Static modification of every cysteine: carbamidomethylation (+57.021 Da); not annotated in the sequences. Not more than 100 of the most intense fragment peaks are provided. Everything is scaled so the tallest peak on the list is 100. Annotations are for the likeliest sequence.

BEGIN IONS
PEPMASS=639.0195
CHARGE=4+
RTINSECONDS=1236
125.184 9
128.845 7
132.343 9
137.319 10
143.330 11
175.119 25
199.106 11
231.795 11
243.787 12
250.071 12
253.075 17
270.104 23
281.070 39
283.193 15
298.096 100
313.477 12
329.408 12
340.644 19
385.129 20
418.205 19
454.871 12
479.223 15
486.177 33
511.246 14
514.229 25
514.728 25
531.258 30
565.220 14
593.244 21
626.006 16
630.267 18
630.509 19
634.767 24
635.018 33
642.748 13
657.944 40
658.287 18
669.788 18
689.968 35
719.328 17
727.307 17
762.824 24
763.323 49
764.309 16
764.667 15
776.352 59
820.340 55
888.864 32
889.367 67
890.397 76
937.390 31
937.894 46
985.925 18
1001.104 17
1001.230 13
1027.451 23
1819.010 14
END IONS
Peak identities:
mz,ion
175.119,y1
418.205,y3
719.328,y6
776.352,y7
890.397,y8
1027.451,y9
514.229,y9 2+
669.788,y12 2+
727.307,y13 2+
762.824,y14 2+
820.340,y15 2+
888.864,y16 2+
937.390,y17 2+
985.925,y18 2+
689.968,y19 3+
298.096,b2
385.129,b3
486.177,b4
340.644,b6 2+
889.367,b16 2+
593.244,b16 3+
565.220,b5-H2O
642.748,b12-H2O 2+
270.104,a2
634.767,parent-NH3 4+
199.106,int(TP)
514.728,y9 2+ iso1
635.018,parent-NH3 4+ iso1
937.894,y17 2+ iso1
Shortlist: {"CHSTPPPHDADSSHHNGTAEQDR": 0.99}
Mods: only the fixed ones
Measured neutral mass: 2552.049 Da
Stretches of unproven order: C1-H2, S12-H14, T18-E20, Q21-D22

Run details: Proteins were cut into peptides with trypsin. Which instrument? Orbitrap Fusion.